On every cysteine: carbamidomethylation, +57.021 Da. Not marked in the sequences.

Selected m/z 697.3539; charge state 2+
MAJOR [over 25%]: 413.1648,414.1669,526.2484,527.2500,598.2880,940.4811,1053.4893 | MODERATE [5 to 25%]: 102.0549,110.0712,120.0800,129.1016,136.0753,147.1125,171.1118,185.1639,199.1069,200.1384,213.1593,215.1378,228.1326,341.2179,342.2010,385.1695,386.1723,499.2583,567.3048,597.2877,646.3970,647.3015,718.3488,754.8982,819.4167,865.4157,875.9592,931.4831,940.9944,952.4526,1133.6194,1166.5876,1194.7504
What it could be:
* NLLTSFAGESQAR (0.99)
PTMs: none
Intensity explained: 32%
Bond coverage: 6 of 12
Observed mass: 1392.693 Da
Annotation: 647.30 y6, 718.35 y7, 865.42 y8, 952.45 y9, 1053.49 y10, 527.25 y10++, 1166.59 y11, 228.13 b2, 341.22 b3, 200.14 a2, 102.05 imm E, 120.08 imm F

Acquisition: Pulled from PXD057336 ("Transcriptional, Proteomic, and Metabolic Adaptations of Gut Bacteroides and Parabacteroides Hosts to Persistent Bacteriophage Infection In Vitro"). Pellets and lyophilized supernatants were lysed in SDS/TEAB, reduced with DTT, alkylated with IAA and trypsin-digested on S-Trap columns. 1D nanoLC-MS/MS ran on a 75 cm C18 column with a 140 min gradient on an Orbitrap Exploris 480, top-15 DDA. Proteins were subjected to digestion with trypsin. Mass spectrometer Orbitrap Exploris 480, fragmentation HCD.